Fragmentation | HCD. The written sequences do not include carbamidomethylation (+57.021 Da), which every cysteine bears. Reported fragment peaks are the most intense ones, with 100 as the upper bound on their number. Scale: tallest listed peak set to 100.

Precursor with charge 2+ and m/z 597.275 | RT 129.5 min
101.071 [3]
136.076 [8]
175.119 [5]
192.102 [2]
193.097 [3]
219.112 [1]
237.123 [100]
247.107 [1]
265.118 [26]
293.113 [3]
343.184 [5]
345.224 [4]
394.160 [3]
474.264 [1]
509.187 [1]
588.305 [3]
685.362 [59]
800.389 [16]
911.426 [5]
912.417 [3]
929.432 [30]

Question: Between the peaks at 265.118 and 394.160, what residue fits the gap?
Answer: A difference of 129.042 is observed; it matches glutamate (E), residue mass 129.043.

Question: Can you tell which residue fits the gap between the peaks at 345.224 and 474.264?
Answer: A difference of 129.040 is observed; it matches glutamine (Q) with deamidation, residue mass 129.043.

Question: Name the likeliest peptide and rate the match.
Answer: {"TYEDPNQ[Deamidated]AVR": "90%", "TYEDPN[Deamidated]QAVR": "10%"}

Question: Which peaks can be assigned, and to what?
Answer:
136.076 → Imm-Y
175.119 → y1+
237.123 → a2+
247.107 → b2-H2O+
265.118 → b2+
293.113 → int YE
343.184 → y6++
345.224 → y3+
394.160 → b3+
474.264 → y4+
509.187 → b4+
588.305 → y5+
685.362 → y6+
800.389 → y7+
911.426 → y8-H2O+
929.432 → y8+

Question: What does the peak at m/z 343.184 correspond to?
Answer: Identity of m/z 343.184: y6++ - the last 6 residues (PNQAVR), charge 2+.

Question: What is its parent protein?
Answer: Ephrin type-A receptor 4 (EPHA4, P54764), residues 601 to 610.

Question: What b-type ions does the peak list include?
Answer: b2, b3 and b4.